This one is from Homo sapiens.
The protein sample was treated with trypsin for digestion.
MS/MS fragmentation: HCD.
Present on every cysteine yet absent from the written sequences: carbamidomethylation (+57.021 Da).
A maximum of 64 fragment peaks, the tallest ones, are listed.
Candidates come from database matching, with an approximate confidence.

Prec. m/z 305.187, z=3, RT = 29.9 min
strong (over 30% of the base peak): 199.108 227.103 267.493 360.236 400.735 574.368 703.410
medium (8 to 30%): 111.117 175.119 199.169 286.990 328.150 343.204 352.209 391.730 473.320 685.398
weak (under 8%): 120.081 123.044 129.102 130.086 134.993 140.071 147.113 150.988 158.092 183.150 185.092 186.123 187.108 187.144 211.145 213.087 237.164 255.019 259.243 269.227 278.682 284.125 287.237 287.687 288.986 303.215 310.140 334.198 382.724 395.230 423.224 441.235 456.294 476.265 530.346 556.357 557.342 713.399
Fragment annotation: 175.119 (y1+), 303.215 (y2+), 360.236 (y3+), 473.320 (y4+), 237.164 (y4++), 574.368 (y5+), 287.687 (y5++), 703.410 (y6+), 352.209 (y6++), 400.735 (y7++), 267.493 (y7+++), 211.145 (b2+), 441.235 (b4+), 158.092 (y1-NH3+), 456.294 (y4-NH3+), 556.357 (y5-H2O+), 557.342 (y5-NH3+), 278.682 (y5-H2O++), 685.398 (y6-H2O+), 391.730 (y7-H2O++), 423.224 (b4-H2O+), 183.150 (a2+), 186.123 (internal-GK), 199.108 (internal-PE-CO), 227.103 (internal-PE), 310.140 (internal-PET-H2O), 328.150 (internal-PET)
Peptide: LPETLGKR - firm
Modifications: none
Elemental formula: C40H72N12O12
Explained intensity: 78%
Cleavages seen: 7 of 7
Protein: Solute carrier family 22 member 16 (SLC22A16, Q86VW1)
Position in protein: 524-531
Organism: Homo sapiens
Order not shown by the fragments: none